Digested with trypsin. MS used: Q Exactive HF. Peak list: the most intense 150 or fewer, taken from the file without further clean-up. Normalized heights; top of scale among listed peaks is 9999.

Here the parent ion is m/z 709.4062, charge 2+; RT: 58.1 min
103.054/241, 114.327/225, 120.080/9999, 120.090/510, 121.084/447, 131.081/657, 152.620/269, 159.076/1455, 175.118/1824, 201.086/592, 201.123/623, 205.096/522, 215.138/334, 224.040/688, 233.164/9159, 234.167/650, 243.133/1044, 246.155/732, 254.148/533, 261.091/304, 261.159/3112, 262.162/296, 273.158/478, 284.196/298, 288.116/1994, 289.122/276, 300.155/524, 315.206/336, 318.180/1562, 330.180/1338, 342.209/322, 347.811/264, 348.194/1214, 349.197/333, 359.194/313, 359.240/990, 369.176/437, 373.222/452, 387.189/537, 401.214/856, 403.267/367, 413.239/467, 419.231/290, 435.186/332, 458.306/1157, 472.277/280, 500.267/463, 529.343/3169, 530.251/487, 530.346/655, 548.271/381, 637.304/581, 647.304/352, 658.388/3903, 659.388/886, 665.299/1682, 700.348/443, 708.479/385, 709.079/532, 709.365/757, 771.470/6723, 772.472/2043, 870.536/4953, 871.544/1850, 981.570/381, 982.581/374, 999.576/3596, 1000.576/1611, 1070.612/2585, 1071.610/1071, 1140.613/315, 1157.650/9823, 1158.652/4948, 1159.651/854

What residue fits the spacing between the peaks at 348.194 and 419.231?
A residue mass of 71.037, that of alanine (A), matches the observed gap of 71.037.

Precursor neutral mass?
In daltons, 1416.798, from (m/z − 1.00728) × 2.

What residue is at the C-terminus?
Arginine, symbol R.

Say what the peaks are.
mz,ion
175.118,y1
246.155,y2
359.240,y3
458.306,y4
529.343,y5
658.388,y6
771.470,y7
870.536,y8
999.576,y9
1070.612,y10
1157.650,y11
261.159,b2
348.194,b3
419.231,b4
548.271,b5
342.209,y3-NH3
981.570,y9-H2O
1140.613,y11-NH3
330.180,b3-H2O
401.214,b4-H2O
233.164,a2
131.081,int SA-CO
159.076,int SA
201.086,int AE
201.123,int LS
215.138,int LE-CO
243.133,int LE
284.196,int AVL
288.116,int SAE
300.155,int AEV
387.189,int SAEV
413.239,int AEVL
120.080,immonium F
121.084,immonium F M+1
234.167,a2 M+1
262.162,b2 M+1
289.122,int SAE M+1
349.197,b3 M+1
530.346,y5 M+1
659.388,y6 M+1
772.472,y7 M+1
871.544,y8 M+1
982.581,y9-H2O M+1
1000.576,y9 M+1
1071.610,y10 M+1
1158.652,y11 M+1
1159.651,y11 M+2

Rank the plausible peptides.
  FLSAEVLEAVLAR | almost certain, 99%

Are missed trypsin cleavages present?
Missed cleavages: none.

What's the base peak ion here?
The m/z 120.080 peak is immonium F, meaning the immonium ion of phenylalanine.

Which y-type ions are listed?
y1, y2, y3, y4, y5, y6, y7, y8, y9, y10 and y11.